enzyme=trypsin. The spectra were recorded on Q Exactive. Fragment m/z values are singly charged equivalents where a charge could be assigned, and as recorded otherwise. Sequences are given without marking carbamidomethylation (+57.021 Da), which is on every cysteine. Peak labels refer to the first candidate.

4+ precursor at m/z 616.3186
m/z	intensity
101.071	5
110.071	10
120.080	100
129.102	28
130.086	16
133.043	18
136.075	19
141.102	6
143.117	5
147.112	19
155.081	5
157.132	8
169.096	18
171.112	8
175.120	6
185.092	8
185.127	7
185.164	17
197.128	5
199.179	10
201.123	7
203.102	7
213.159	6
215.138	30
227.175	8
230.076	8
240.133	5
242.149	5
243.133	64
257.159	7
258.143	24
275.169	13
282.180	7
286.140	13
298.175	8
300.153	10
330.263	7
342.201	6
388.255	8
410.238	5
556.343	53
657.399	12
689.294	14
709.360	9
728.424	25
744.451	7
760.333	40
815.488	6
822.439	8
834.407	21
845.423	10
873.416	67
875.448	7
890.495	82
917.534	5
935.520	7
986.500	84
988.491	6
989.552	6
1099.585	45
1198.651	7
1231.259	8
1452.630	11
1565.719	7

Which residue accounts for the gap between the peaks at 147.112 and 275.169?
The match is glutamine (Q): gap 128.057, residue mass 128.059.

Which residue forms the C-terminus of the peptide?
K, lysine.

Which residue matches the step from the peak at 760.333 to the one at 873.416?
Peak-to-peak difference 113.083; matches leucine or isoleucine (L/I), residue mass 113.084.

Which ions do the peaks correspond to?
Imm-Q 101.071, Imm-H 110.071, Imm-F 120.080, y1-H2O 129.102, y1-NH3 130.086, Imm-C(cam) 133.043, internal PA-CO 141.102, y1 147.112, a2 157.132, internal PA 169.096, b2 185.127, internal IV-CO 185.164, internal LL-CO 199.179, internal IV 213.159, internal LL 227.175, internal DN 230.076, internal IQ 242.149, y2-H2O 257.159, y2-NH3 258.143, y2 275.169, internal PAI 282.180, internal DAL 300.153, y3 388.255, internal PAIQ 410.238, y5 556.343, b6 689.294, y7 728.424, b7 760.333, a8 845.423, b8 873.416, b9 986.500, b10 1099.585, b11 1198.651

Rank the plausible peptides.
LAHDHDALLIVDNCFATPAIQK, probability 0.99